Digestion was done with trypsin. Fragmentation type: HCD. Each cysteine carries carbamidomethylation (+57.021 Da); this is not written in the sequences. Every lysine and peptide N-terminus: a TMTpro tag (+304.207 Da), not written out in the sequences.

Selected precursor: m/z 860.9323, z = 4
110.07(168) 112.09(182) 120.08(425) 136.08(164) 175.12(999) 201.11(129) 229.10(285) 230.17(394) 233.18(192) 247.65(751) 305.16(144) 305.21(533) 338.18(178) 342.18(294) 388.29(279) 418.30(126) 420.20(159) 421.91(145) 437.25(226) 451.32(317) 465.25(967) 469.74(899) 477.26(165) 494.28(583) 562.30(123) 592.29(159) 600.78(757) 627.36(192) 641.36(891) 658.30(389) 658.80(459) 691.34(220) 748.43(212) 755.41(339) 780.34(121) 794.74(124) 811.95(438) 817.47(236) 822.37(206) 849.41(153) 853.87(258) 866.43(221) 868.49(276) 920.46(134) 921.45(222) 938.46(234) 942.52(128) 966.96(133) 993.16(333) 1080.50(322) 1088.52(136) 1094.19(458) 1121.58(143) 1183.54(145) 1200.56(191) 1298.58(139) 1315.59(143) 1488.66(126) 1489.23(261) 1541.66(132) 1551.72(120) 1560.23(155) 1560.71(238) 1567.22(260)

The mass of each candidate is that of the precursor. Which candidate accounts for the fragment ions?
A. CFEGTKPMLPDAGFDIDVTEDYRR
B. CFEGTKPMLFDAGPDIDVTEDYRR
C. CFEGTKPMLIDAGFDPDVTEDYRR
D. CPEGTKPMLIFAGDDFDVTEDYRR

Answer: D, CPEGTKPMLIFAGDDFDVTEDYRR.

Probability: 99%
Marked peaks: imm(R-NH3) 112.09, imm(F) 120.08, imm(Y) 136.08, y1 175.12, int(PM-CO) 201.11, int(PM) 229.10, y3²⁺ 247.65, y4²⁺ 305.16, tag ion 305.21, int(PML) 342.18, y6²⁺ 420.20, a1 437.25, b1 465.25, y7²⁺ 469.74, y3-NH3 477.26, y3 494.28, b2 562.30, y4-NH3 592.29, y9²⁺ 600.78, b6²⁺ 641.36, y10²⁺ 658.30, y10²⁺ isotope 658.80, b3 691.34, b8²⁺ 755.41, b9²⁺ 811.95, int(PEGTK) 817.47, y6-NH3 822.37, b5 849.41, b10²⁺ 868.49, y7-H2O 920.46, y7-NH3 921.45, y7 938.46, y18²⁺ 1080.50, y9-NH3 1183.54, y9 1200.56, y10 1315.59, y13-NH3 1541.66